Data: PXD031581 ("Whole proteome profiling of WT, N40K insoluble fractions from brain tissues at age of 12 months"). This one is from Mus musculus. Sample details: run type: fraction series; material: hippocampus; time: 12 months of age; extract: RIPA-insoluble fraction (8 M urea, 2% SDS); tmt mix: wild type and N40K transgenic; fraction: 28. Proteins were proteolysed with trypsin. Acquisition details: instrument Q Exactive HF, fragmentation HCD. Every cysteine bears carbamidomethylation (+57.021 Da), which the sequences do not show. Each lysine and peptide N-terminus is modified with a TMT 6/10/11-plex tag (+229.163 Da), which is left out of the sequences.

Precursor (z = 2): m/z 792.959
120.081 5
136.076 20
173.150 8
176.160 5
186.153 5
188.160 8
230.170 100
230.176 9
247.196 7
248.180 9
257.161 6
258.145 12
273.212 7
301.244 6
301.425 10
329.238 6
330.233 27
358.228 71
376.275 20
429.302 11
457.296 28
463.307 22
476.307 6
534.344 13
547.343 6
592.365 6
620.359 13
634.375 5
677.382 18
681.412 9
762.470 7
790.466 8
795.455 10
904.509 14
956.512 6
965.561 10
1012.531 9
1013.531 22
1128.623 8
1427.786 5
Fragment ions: 120.081 is imm F, 136.076 is imm Y, 230.170 is tag ion, 330.233 is a1, 358.228 is b1, 376.275 is y1, 429.302 is a2, 457.296 is b2, 463.307 is y2, 534.344 is y3, 592.365 is a3, 620.359 is b3, 677.382 is b4, 681.412 is y4, 762.470 is a5, 790.466 is b5, 795.455 is y5, 904.509 is b6, 965.561 is y7, 1128.623 is y8
Top hit: QVYGLNFASK (secure)
PTMs: only the fixed ones | Formula: C68[13C]8H119N15[15N]2O19 | Share of listed intensity explained: 73% | Backbone bonds with an ion: 9 of 9 | Source protein: Ena/VASP-like protein (Evl, P70429) | Organism: Mus musculus | Neutral mass: 1583.903 Da | Residues the ladder does not order: none